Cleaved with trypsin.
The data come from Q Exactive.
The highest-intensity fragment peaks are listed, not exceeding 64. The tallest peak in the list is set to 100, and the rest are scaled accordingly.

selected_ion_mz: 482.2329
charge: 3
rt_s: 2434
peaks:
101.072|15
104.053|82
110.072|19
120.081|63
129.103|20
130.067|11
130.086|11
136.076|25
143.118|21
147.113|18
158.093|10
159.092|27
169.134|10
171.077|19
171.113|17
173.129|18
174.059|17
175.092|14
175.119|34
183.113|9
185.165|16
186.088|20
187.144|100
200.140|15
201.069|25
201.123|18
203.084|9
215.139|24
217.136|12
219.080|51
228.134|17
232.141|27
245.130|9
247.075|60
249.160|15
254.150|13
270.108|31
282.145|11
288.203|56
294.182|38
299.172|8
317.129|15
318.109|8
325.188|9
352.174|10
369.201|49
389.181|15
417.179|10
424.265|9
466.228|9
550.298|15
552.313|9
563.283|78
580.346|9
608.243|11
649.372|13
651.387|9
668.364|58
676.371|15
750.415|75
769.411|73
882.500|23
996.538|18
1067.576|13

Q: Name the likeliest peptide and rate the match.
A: MDMANLTWLHGR
How sure: 99%

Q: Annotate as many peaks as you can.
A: immonium M = 104.053, immonium H = 110.072, y1-17 = 158.093, immonium W = 159.092, y1 = 175.119, a2 = 219.080, y2 = 232.141, b2 = 247.075, internal ANL = 299.172, internal MAN = 317.129, y3-17 = 352.174, y3 = 369.201, y5 = 668.364, y6 = 769.411, y7 = 882.500, y8 = 996.538, y9 = 1067.576

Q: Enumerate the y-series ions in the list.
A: y1, y2, y3, y5, y6, y7, y8 and y9.

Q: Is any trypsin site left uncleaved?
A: No site was missed.

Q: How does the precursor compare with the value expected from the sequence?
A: Using the theoretical m/z of 482.2323, one obtains an error of +1.2 ppm.